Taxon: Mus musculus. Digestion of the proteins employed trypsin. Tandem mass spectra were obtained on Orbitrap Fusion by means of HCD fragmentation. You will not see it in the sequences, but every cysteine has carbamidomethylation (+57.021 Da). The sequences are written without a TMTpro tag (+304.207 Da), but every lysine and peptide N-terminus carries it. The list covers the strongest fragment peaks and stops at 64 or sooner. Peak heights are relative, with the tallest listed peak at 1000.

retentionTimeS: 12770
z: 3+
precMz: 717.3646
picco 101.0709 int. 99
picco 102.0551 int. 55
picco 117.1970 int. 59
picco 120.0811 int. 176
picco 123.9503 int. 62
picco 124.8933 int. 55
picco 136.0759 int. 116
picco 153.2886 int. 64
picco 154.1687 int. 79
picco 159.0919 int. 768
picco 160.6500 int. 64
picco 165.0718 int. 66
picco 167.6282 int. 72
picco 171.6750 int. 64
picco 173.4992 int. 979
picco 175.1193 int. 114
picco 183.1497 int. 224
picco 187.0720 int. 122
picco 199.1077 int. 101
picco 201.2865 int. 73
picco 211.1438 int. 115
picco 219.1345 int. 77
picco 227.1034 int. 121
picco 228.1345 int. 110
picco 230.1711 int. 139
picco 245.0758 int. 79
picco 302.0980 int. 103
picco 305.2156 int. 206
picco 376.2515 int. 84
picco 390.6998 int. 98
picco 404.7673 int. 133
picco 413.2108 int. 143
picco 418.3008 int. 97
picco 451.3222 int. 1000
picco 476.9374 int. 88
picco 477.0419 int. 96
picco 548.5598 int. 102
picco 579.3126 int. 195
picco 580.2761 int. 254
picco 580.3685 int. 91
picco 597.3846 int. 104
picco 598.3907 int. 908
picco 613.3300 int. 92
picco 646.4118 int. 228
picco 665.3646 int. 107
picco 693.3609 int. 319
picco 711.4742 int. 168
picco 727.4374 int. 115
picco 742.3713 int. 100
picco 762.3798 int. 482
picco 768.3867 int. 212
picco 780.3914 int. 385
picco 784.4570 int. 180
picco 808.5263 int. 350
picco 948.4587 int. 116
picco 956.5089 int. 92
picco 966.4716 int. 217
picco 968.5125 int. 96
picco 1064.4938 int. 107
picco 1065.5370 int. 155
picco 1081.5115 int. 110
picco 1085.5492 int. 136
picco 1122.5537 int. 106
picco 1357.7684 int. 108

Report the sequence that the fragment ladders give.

Precursor (3+) at m/z 717.3646: neutral mass 2149.072 Da.

y series, C-terminal residue first, counted from water plus a proton (19.018):
y1 451.3222: +432.3044 = K(+304.21)
y2 598.3907: +147.0685 = F
y3 727.4374: +129.0467 = E
y4 784.4570: +57.0196 = G
y? 1085.5492: +301.0922 = tentatively D + W, order unknown
MH+ minus the last y ion: 1064.53 = a gap, left open

b ladder from the N-terminus, baseline proton = 1.007:
b2 580.2761: +579.2688 = tentatively C(+57.02) + D, after taking off the terminal +304.21, order unknown
b3 693.3609: +113.0848 = L/I
b4 780.3914: +87.0305 = S
b5 966.4716: +186.0802 = W
b6 1065.5370: +99.0654 = V
b7 1122.5537: +57.0167 = G

Across the two ladders, b 1122.5537 to the complement of y 784.4570: 244.08 = tentatively D + E, or M(+15.99) + P, order unknown

Reading, N- to C-terminus: [gap 579.2688]LSWVG[gap 244.08]GEFK (unresolved stretches are given as masses). L is written for L/I.

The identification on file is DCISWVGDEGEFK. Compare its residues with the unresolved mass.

- [+304.2071]-DC[+57.0215]: calculated 579.265, observed 579.2688
- DE: calculated 244.070, observed 244.08
Whole peptide: calculated 2149.065 Da, measured 2149.072.

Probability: 99%
Matched peaks:
102.0551 imm. E
120.0811 imm. F
159.0919 imm. W
187.0720 internal-EG
245.0758 internal-DE
302.0980 internal-GDE
305.2156 tag ion
451.3222 y1
580.2761 b2
598.3907 y2
665.3646 a3
693.3609 b3
727.4374 y3
762.3798 b4-18
780.3914 b4
784.4570 y4
948.4587 b5-18
966.4716 b5
1065.5370 b6
1085.5492 y7
1122.5537 b7